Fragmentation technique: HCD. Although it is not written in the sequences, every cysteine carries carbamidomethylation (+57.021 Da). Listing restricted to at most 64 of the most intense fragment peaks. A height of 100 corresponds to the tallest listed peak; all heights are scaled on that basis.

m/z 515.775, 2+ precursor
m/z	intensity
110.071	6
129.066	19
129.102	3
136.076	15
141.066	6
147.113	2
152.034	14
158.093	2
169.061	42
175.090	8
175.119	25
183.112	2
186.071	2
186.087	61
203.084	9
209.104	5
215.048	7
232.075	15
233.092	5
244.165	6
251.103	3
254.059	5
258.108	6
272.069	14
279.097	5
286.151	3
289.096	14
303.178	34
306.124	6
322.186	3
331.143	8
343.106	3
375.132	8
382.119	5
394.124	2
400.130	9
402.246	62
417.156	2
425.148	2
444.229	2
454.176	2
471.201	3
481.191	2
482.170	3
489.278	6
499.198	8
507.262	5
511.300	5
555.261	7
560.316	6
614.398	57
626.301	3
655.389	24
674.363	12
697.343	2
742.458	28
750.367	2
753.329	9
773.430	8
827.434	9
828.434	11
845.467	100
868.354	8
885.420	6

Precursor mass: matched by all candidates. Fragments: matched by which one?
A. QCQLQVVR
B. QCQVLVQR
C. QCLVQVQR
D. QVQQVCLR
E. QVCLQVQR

B, QCQVLVQR.

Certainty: almost certain, 99%
What each peak is: 175.12 y1, 303.18 y2, 402.25 y3, 614.40 y5, 742.46 y6, 289.10 b2, 417.16 b3, 158.09 y1-17, 286.15 y2-17, 272.07 b2-17, 400.13 b3-17, 499.20 b4-17, 507.26 precursor-17^2+